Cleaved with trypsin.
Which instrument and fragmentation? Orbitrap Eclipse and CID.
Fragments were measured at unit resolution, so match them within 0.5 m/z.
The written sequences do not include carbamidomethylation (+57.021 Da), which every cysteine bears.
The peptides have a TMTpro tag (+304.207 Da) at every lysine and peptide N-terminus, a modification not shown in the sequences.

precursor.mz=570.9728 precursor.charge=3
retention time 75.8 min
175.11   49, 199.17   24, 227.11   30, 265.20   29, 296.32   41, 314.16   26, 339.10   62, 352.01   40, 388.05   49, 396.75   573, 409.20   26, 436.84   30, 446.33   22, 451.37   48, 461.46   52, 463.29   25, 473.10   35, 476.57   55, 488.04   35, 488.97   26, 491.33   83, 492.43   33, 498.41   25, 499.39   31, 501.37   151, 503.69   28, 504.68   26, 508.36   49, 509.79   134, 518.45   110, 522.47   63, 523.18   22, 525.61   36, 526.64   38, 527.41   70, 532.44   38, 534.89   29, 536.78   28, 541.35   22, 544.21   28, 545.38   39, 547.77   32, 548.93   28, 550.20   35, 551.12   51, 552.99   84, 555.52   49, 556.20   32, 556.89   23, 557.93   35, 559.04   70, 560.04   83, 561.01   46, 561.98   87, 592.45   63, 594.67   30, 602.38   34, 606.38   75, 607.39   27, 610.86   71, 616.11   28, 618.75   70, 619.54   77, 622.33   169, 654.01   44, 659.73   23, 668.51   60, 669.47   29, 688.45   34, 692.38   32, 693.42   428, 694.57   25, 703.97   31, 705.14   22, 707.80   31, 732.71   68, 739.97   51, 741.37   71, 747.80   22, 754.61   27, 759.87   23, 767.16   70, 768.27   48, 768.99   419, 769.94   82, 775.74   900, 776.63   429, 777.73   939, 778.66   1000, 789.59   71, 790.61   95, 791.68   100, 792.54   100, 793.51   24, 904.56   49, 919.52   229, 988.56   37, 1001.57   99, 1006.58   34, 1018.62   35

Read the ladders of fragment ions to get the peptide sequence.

The 3+ precursor at m/z 570.9728 corresponds to a neutral mass of 1709.897 Da.

y series read C-terminus first; origin at water plus a proton (19.018):
y1 175.11: +156.09 = R
y 592.45: +417.34 = a gap, not read here
y 792.54: +200.09 = a gap (could be A + E, or L/I + S, or T + V, in either order)
y 1018.62: +226.08 = a gap (could be E + P, or L/I + L/I, in either order)
Delta (MH+ - last y): 692.28 = a gap, not read here

Stepping through the b ions from the N-terminus, beginning from a proton (1.007):
b1 491.33: +490.32 = W with the terminal +304.21
b2 622.33: +131.00 = M
b3 693.42: +71.09 = A
b4 790.61: +97.19 = P
b5 919.52: +128.91 = E
b6 1006.58: +87.06 = S

Joining the ladders at b 1006.58 and y 592.45: 112.88 = L/I

Reading, N- to C-terminus: WMAPESL{417.34}R (unresolved stretches are given as masses). L is written for L/I.

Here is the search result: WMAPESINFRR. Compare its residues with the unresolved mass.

417.34 Da is NFR, whose residues add up to 417.212.
Calculated mass 1709.900 Da; observed 1709.897 Da.

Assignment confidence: 99%
Assignments:
mz,ion
396.75,y6(2+)
693.42,b3
768.99,b10(2+)
919.52,b5
622.33,b2
509.79,y8(2+)
792.54,y6
1001.57,y8-17
790.61,b4
491.33,b1
592.45,y4
175.11,y1
545.38,y9(2+)
1018.62,y8
1006.58,b6
492.43,b1 isotope
694.57,b3 isotope
793.51,y6 isotope